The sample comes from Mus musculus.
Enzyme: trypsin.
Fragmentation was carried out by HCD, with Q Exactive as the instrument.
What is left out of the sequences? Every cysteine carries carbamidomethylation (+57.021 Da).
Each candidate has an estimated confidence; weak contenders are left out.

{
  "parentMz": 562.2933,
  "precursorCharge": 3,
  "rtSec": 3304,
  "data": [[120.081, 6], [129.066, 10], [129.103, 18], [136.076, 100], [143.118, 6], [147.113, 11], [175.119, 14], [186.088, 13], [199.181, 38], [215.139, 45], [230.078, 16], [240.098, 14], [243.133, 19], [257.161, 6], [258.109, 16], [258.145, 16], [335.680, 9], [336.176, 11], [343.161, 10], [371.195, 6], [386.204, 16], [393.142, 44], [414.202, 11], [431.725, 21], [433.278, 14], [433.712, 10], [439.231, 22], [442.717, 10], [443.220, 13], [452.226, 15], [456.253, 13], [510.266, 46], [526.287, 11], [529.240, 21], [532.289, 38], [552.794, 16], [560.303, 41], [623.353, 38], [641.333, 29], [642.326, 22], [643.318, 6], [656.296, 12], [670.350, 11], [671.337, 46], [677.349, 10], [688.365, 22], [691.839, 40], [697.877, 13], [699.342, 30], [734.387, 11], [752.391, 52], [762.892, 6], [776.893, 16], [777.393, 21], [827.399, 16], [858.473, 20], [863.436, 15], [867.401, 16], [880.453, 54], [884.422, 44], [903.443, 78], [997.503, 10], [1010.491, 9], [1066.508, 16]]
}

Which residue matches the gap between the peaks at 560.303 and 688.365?
The gap is 128.062, which matches glutamine (Q), residue mass 128.059.

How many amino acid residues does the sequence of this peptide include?
15 residues.

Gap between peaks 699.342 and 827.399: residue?
The spacing of 128.057 matches glutamine (Q), whose residue mass is 128.059.

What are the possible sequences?
QRDELGQGLQGVEQK
Reliability: high

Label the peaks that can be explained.
671.34 [y6-NH3], 884.42 [b8], 560.30 [y5], 691.84 [y13-H2O++], 699.34 [b6], 641.33 [b12++], 688.37 [y6], 642.33 [b5], 529.24 [b4], 858.47 [y8], 129.10 [y1-H2O], 827.40 [b7], 386.20 [y3-H2O], 258.15 [y2-NH3], 867.40 [b8-NH3], 147.11 [y1], 414.20 [b7++], 336.18 [y6-NH3++], 670.35 [y6-H2O], 433.71 [b8-H2O++], 442.72 [b8++], 997.50 [b9], 335.68 [y6-H2O++], 257.16 [y2-H2O]

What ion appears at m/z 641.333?
The annotation at m/z 641.333 is b12++, which stands for the first 12 residues (QRDELGQGLQGV), charge 2+.